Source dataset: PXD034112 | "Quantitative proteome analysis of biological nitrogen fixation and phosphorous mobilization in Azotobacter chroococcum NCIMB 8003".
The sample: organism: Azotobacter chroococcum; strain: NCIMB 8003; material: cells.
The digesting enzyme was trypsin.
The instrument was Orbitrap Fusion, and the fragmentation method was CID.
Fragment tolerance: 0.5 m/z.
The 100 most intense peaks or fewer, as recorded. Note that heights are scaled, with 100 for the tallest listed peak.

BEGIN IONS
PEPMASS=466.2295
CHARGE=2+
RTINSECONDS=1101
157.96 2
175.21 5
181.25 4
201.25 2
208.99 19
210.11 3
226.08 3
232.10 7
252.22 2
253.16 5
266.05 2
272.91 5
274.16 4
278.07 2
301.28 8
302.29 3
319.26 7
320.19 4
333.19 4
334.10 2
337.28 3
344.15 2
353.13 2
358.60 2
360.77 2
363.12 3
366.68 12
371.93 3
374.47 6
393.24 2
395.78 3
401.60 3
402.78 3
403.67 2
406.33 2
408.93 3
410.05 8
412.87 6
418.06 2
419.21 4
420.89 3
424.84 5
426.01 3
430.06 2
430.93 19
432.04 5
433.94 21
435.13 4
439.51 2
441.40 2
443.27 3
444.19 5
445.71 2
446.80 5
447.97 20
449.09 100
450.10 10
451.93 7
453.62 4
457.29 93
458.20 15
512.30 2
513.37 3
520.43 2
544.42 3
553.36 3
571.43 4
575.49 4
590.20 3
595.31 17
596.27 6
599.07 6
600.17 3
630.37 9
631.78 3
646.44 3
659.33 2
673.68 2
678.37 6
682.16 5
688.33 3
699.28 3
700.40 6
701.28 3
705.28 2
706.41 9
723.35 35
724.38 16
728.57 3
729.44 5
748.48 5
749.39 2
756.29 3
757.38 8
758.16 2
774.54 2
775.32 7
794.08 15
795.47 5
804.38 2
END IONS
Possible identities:
* HAQFSEGR - very strong
Mods: none
Molecular formula: C39H58N14O13
Mass error: +14.7 ppm
Bonds covered: 6 of 7
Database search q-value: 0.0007
Residues the ladder does not order: S5-E6
Fragment assignments: 175.21: y1; 208.99: b2; 232.10: y2; 337.28: b3; 447.97: y4; 457.29: precursor-18^2; 595.31: y5; 596.27: y5+i; 700.40: b6; 701.28: b6+i; 706.41: y6-17; 723.35: y6; 724.38: y6+i; 757.38: b7; 794.08: y7